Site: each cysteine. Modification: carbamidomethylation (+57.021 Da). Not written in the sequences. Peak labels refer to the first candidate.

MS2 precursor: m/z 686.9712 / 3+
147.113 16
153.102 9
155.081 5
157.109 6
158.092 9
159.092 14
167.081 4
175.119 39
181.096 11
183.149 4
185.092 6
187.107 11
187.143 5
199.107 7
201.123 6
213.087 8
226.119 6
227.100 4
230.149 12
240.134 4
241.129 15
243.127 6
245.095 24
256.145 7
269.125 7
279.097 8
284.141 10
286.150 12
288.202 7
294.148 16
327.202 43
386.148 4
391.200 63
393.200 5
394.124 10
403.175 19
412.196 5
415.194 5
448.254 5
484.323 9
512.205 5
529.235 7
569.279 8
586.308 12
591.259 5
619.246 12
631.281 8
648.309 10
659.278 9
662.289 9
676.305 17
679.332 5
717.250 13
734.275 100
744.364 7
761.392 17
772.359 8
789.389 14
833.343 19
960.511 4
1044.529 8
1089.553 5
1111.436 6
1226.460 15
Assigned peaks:
734.28 b6
391.20 y3
327.20 y3-CH4SO
403.18 b3
833.34 b7
294.15 y2
147.11 y1
1226.46 b10
717.25 b6-NH3
619.25 b5
230.15 y2-CH4SO
394.12 YDD internal
1111.44 b9
591.26 y15(3+)
386.15 b3-NH3
Best hit: RMDSEDVYDDVETIPM[+15.9949]K [0.99]
PTMs: oxidation on M16 | Elemental formula: C85H135N21O34S2 | Calculated monoisotopic mass: 2057.8922 Da | Share of listed intensity explained: 45% | Bond coverage: 10 of 16 | From protein: Prominin-1 (PROM1, O43490) | Organism: Homo sapiens | Measured neutral mass: 2057.892 Da | Order taken from the database: R1-M2, S4-E5, Y8-D9, V11-I14

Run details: Source species: Homo sapiens. Recorded for this sample: material: urinary exosomes. The proteins underwent trypsin digestion. Peptides were fragmented with HCD.